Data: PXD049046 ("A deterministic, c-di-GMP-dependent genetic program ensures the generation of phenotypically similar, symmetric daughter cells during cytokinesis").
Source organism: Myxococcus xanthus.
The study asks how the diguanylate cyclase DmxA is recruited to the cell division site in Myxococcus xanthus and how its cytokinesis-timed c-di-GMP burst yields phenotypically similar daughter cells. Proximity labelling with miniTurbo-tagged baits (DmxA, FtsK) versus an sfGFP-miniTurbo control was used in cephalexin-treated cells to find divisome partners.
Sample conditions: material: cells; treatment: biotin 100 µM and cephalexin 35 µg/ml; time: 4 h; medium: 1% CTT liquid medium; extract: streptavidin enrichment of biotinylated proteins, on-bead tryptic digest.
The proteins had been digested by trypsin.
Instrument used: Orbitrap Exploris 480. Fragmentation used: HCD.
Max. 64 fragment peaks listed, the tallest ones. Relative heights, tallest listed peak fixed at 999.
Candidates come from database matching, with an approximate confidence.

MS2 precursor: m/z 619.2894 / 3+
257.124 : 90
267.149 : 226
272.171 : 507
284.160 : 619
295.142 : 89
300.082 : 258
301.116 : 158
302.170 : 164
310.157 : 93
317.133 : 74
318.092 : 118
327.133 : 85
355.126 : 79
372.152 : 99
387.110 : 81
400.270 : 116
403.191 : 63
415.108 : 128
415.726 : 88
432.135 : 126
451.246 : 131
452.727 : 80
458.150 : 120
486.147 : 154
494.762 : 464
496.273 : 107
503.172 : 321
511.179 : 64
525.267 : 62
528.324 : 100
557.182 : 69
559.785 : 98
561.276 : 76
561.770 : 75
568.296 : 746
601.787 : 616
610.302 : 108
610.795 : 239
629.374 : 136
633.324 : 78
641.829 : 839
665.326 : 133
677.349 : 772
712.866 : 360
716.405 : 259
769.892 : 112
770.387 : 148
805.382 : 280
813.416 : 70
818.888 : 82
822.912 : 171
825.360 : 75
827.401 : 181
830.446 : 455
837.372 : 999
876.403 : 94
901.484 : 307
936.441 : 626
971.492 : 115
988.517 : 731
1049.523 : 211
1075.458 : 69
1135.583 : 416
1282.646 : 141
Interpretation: DSDNAAFFSANSTQKPR
Reliability: 99%
PTMs: none
Formula: C78H118N24O29
Intensity explained: 62%
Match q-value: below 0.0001
Precursor neutral mass: 1854.846 Da
Peaks accounted for:
- y2, 272.171
- y3, 400.270
- y4, 528.324
- y5, 629.374
- y6, 716.405
- y7, 830.446
- y7++, 415.726
- y8, 901.484
- y8++, 451.246
- y9, 988.517
- y9++, 494.762
- y10, 1135.583
- y10++, 568.296
- y11, 1282.646
- y11++, 641.829
- y12++, 677.349
- y13++, 712.866
- y14++, 769.892
- y15++, 827.401
- b3, 318.092
- b4, 432.135
- b5, 503.172
- y7-NH3, 813.416
- y9-NH3, 971.492
- y10-NH3++, 559.785
- y15-NH3++, 818.888
- b3-H2O, 300.082
- b4-NH3, 415.108
- b5-NH3, 486.147
- b6-NH3, 557.182
- int(NAA), 257.124
- int(FF-CO), 267.149
- int(FF), 295.142
- int(DNA), 301.116
- int(DNAA), 372.152
- y14++ iso1, 770.387